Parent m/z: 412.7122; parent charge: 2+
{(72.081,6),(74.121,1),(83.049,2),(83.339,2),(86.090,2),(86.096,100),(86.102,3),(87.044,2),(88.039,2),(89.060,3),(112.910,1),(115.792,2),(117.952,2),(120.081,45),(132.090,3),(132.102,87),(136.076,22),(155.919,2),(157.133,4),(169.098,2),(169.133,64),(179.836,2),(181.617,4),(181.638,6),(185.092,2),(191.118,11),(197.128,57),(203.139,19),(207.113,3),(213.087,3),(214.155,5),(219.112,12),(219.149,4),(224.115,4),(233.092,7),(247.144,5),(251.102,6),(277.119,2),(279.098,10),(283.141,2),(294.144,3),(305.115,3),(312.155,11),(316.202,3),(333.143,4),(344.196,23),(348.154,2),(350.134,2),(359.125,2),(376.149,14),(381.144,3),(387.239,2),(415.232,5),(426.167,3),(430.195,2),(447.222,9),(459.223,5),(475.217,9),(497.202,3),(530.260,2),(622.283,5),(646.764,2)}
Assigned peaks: 132.102 = y1+; 203.139 = y2+; 279.098 = b2+; 376.149 = b3+; 475.217 = b4+; 622.283 = b5+; 251.102 = a2+; 348.154 = a3+; 447.222 = a4+; 169.133 = PV-CO internal; 185.092 = DP-CO internal; 191.118 = FA-CO internal; 197.128 = PV internal; 213.087 = DP internal; 219.112 = FA internal; 219.149 = VF-CO internal; 247.144 = VF internal; 312.155 = DPV internal; 344.196 = PVF internal; 415.232 = PVFA internal; 459.223 = DPVF internal; 72.081 = Imm-V; 86.096 = Imm-L/I; 88.039 = Imm-D; 120.081 = Imm-F; 136.076 = Imm-Y
Likeliest peptide: YDPVFAL, fairly confident, 90%
Formula: C41H57N7O11
Calculated monoisotopic mass: 823.4116 Da
Precursor error: -2.1 ppm
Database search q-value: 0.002
Source protein: Protein THYLAKOID FORMATION 1, chloroplastic (THF1, Q9SKT0)
Taxon: Arabidopsis thaliana

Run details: The sample was taken from Arabidopsis thaliana. The sample: genotype: DCS2 overexpression (YFP tag); treatment: immunoprecipitation bait DCS2 (YFP tag). The protease here was trypsin. The instrument in this experiment was Orbitrap Fusion; ions were fragmented by HCD.